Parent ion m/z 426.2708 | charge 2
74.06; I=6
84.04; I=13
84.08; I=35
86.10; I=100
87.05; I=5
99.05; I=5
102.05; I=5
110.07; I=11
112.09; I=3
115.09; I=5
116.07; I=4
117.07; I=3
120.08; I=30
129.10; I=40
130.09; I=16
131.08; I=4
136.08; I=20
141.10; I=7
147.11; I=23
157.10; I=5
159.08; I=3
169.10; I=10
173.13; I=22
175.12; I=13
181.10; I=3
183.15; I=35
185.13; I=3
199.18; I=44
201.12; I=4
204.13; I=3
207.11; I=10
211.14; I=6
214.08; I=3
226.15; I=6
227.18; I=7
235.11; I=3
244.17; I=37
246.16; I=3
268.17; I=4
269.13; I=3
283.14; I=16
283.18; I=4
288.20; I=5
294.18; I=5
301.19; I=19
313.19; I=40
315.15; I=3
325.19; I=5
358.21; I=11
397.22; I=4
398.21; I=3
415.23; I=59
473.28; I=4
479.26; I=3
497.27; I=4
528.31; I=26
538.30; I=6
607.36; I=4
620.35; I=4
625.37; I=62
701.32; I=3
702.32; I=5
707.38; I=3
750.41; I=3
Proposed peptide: ILPIGGPGK
Match probability: 0.99
PTMs: none | Chemical formula: C40H70N10O10 | Error: -0.7 ppm | Bonds covered: 7 of 8 | Protein: Divinyl chlorophyllide a 8-vinyl-reductase, chloroplastic (KIW84_015046, A0A9D5H074) | Position in protein: 348-356 | Precursor neutral mass: 850.527 Da | Order taken from the database: none
Fragment ions:
y1: 147.11
y2: 204.13
y3: 301.19
y4: 358.21
y5: 415.23
y6: 528.31
y7: 625.37
y7^2: 313.19
b2: 227.18
y1-H2O: 129.10
y1-NH3: 130.09
y3-H2O: 283.18
a2: 199.18
LP-CO internal: 183.15
LP internal: 211.14
PIG internal: 268.17
GGPG internal: 269.13
PIGG internal: 325.19
PIGGPG internal: 479.26
Imm-K-NH3: 84.08
Imm-L/I: 86.10

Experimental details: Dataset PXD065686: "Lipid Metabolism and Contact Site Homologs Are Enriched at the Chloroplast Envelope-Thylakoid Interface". The sample was prepared from Lathyrus oleraceus. Experimental condition: material: chloroplast membrane fraction; extract: sucrose gradient membrane fraction, in-gel tryptic digest. For digestion, trypsin was used. The experiment used Orbitrap Eclipse as its mass spectrometer.